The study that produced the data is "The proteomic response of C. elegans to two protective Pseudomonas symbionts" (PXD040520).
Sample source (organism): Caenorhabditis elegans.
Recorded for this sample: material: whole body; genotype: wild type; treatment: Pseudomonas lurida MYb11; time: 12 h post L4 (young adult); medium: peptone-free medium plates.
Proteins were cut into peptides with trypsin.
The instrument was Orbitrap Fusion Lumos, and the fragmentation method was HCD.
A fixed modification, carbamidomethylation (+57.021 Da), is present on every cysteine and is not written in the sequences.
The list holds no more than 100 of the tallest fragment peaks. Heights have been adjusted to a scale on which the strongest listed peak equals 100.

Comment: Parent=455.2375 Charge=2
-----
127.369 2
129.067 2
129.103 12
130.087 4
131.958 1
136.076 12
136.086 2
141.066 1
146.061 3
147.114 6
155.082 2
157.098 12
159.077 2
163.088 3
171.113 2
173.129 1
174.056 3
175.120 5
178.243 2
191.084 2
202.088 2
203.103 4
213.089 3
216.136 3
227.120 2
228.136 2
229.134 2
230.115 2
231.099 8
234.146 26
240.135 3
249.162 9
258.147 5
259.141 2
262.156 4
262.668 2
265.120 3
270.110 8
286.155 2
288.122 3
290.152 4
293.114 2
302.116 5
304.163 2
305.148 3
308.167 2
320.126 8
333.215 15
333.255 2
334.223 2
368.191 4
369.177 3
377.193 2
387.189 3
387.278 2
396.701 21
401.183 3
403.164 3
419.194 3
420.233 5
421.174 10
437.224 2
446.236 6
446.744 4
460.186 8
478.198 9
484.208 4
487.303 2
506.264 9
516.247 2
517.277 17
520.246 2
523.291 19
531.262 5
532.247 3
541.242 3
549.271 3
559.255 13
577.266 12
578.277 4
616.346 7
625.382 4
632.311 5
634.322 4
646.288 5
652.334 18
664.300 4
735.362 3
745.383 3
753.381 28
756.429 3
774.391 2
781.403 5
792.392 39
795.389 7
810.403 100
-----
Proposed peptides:
1. VGTEW(+3.99)VSK [0.90]
Monoisotopic mass: 908.4603 Da
Intensity explained: 70%
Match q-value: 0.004
Neutral mass: 908.460 Da
Stretches of unproven order: none
Ion assignments: a2 at 129.103, y1-NH3 at 130.087, internal GT-H2O at 141.066, y1 at 147.114, b2 at 157.098, internal GT at 159.077, internal TE-CO at 203.103, internal TE-H2O at 213.089, y2-H2O at 216.136, internal TE at 231.099, y2 at 234.146, b3-H2O at 240.135, b3 at 258.147, internal W(+3.99)V-CO at 262.156, internal GTE-H2O at 270.110, internal GTE at 288.122, internal W(+3.99)V at 290.152, internal EW(+3.99)-H2O at 302.116, internal EW(+3.99) at 320.126, y3 at 333.215, y6-H2O^2+ at 368.191, b4-H2O at 369.177, y6^2+ at 377.193, b4 at 387.189, y7-H2O^2+ at 396.701, internal EW(+3.99)V-H2O at 401.183, internal TEW(+3.99)-H2O at 403.164, internal EW(+3.99)V at 419.194, internal TEW(+3.99) at 421.174, precursor-H2O^2+ at 446.236, internal GTEW(+3.99) at 478.198, y4-NH3 at 506.264, internal TEW(+3.99)V at 520.246, y4 at 523.291, a5 at 549.271, b5-H2O at 559.255, b5 at 577.266, y5-H2O at 634.322, y5 at 652.334, y6 at 753.381, y7-H2O at 792.392, y7 at 810.403